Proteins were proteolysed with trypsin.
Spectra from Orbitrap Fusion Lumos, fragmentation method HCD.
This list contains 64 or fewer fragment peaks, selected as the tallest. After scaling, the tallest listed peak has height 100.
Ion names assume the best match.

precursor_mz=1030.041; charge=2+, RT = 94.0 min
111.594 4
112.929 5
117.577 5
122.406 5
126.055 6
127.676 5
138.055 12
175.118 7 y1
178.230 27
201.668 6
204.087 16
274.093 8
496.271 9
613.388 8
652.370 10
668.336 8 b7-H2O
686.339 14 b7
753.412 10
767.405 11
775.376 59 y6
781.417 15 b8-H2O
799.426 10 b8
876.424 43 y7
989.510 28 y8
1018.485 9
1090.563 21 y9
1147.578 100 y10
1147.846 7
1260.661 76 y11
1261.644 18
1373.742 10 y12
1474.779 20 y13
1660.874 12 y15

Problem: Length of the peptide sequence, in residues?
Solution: A total of 19 residues.

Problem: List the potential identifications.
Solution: GDILGETILGTLTPSETWR
Probability: 0.99

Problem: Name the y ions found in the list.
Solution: y1, y6, y7, y8, y9, y10, y11, y12, y13 and y15.

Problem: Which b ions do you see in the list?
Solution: b7 and b8.

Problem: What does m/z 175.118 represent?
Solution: You are looking at y1 at m/z 175.118, which corresponds to the last residue (R), charge 1+.

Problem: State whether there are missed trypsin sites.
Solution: No, none.